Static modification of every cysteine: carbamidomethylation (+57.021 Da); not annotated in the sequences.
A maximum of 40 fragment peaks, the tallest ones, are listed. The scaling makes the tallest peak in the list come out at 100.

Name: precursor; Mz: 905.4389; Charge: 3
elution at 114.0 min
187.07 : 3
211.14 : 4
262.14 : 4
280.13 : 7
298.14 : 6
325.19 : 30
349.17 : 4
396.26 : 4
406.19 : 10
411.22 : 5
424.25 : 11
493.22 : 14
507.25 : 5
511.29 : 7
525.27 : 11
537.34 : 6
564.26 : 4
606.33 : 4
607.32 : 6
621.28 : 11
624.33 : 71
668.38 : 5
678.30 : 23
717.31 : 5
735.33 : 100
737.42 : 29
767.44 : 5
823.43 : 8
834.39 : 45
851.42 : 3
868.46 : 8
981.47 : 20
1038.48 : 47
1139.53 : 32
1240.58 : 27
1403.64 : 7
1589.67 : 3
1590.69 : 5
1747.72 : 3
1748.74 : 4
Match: [+42.0106]-ASPLNVLMVGTGEYTTGFVGGGASGSDK (99%)
Monoisotopic mass: 2713.2905 Da | Intensity explained: 91% | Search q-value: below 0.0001 | Observed mass: 2713.295 Da
Labelled peaks: 187.07: int(GE), 211.14: int(PL), 262.14: y2, 280.13: b3-H2O, 298.14: b3, 325.19: int(PLN), 349.17: y3, 406.19: y4, 411.22: b4, 424.25: int(PLNV), 493.22: y5, 507.25: b5-H2O, 525.27: b5, 537.34: int(PLNVL), 564.26: y6, 621.28: y7, 624.33: b6, 678.30: y8, 717.31: y9-H2O, 735.33: y9, 737.42: b7, 834.39: y10, 851.42: b8-NH3, 868.46: b8, 981.47: y11, 1038.48: y12, 1139.53: y13, 1240.58: y14, 1403.64: y15

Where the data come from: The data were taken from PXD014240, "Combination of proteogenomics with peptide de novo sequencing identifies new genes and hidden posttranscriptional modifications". The sample derives from Sordaria macrospora. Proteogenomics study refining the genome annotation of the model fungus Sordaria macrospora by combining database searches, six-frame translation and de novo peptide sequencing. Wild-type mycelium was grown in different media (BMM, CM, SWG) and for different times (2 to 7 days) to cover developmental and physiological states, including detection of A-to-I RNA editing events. Sample conditions: strain: R19027 (wild type); genotype: wild type; genome: PRJNA391581; material: mycelium; time: 7 days; medium: BMM liquid medium; method: trypsin digestion, pH 8. Digestion was done with trypsin.